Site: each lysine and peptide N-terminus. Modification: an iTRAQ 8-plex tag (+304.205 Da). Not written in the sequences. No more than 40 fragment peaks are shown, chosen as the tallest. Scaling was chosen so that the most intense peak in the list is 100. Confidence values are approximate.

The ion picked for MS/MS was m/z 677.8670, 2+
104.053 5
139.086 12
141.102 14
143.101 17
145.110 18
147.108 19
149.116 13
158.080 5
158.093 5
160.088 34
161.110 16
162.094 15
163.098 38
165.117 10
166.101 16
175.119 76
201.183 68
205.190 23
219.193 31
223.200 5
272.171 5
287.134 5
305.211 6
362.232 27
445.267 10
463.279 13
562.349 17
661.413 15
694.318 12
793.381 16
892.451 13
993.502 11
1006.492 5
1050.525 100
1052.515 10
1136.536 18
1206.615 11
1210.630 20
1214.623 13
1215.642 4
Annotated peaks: 175.119 y1 | 694.318 y6 | 793.381 y7 | 892.451 y8 | 993.502 y9 | 362.232 b1 | 463.279 b2 | 562.349 b3 | 661.413 b4 | 158.093 y1-NH3 | 287.134 y2-NH3 | 445.267 b2-H2O | 104.053 imm(M) | 305.211 whole tag
Rank 1: GTVVTGTMER [very high]
Mods: only the fixed ones | Elemental formula: C49[13C]7H99N16[15N]O19S | Theoretical neutral mass: 1353.7229 Da | Precursor mass error: -2.6 ppm | Matched intensity: 30% | Bond coverage: 5 of 9 | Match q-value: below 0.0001 | Source protein: Elongation factor Tu (A0A3Q1FWW2) | Neutral mass: 1353.719 Da | Residues whose order the peaks leave open: T5-E9

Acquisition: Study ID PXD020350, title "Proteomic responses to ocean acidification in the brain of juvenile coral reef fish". This one is from Acanthochromis polyacanthus. The sample: material: whole brain; time: juvenile, 5 weeks old; extract: protein, tryptic peptides, SCX fractionated; mixed channels: control and elevated CO2 (short-term, long-term, inter-generational) for sensitive and tolerant parental phenotypes. The proteins had been digested by trypsin. Recorded on Q Exactive HF.